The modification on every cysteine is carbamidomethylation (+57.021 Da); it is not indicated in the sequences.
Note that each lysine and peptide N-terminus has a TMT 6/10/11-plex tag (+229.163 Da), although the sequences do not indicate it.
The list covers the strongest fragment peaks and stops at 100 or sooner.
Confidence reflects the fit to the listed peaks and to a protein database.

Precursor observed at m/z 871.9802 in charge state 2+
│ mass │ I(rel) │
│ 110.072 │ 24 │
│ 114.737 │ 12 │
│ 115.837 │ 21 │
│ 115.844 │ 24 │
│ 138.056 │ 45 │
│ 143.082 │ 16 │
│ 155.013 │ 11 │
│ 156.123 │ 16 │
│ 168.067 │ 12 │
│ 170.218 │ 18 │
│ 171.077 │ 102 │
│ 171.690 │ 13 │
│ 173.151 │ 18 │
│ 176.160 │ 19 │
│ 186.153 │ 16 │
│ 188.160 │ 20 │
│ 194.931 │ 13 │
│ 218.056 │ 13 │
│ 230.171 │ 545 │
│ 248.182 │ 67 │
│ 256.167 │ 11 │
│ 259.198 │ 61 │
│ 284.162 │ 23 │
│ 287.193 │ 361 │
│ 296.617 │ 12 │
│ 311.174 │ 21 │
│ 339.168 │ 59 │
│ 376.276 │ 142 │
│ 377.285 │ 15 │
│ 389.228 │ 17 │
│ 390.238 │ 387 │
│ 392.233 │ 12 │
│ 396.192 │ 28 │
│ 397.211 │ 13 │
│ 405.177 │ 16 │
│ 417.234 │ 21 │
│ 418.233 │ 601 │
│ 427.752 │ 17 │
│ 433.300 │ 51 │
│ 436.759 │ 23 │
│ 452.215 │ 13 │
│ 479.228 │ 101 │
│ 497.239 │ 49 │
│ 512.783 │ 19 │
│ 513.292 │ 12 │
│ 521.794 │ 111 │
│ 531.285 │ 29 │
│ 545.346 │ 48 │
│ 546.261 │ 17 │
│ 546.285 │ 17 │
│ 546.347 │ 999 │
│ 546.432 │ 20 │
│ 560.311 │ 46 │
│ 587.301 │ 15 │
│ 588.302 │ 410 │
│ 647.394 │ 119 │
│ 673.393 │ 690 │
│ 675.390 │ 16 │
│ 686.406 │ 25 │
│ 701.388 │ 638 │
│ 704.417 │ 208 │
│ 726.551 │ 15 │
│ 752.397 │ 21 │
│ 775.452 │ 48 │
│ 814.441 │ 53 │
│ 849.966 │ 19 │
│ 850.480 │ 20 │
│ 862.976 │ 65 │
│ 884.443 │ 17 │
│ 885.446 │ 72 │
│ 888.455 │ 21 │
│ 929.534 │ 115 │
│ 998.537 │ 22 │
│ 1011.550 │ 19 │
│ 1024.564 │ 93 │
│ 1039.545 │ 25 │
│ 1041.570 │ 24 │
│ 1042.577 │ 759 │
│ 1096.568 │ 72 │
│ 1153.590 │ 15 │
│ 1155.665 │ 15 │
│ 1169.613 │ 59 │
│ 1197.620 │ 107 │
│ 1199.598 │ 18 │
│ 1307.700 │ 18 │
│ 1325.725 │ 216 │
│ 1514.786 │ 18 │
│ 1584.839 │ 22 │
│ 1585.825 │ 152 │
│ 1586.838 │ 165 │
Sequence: GMP[Oxidation]GLP[Oxidation]GPAGTP[Oxidation]GK
Conf.: high
Modifications: oxidation on P3, oxidation on P6 and oxidation on P12
Elemental formula: C70[13C]8H129N17[15N]2O23S
Theoretical neutral mass: 1741.9439 Da
Matched intensity: 84%
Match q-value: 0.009
Protein's organism: Homo sapiens
Precursor neutral mass: 1741.946 Da
Annotated peaks: int. P[Oxidation]G-CO (143.082); int. P[Oxidation]G (171.077); whole tag (230.171); a1 (259.198); int. P[Oxidation]GL (284.162); b1 (287.193); int. P[Oxidation]GPA (339.168); y1 (376.276); a2 (390.238); int. P[Oxidation]GPAG (396.192); int. P[Oxidation]GLP[Oxidation] (397.211); b2 (418.233); y7-H2O^2+ (427.752); y2 (433.300); y7^2+ (436.759); int. P[Oxidation]GPAGT (497.239); y9-H2O^2+ (512.783); y9^2+ (521.794); b3 (531.285); y3 (546.347); a4 (560.311); b4 (588.302); y4 (647.394); a5 (673.393); y5-H2O (686.406); b5 (701.388); y5 (704.417); y6 (775.452); b6 (814.441); precursor-H2O^2+ (862.976); y8 (929.534); a9 (1011.550); y9-H2O (1024.564); b9 (1039.545); y9 (1042.577); b10 (1096.568); y10 (1155.665); b11 (1197.620); y12 (1325.725)

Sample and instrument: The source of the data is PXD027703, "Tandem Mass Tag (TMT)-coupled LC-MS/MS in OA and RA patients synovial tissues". Taxonomy: Homo sapiens. Protease: trypsin. Fragmentation was carried out by HCD, with Q Exactive as the instrument.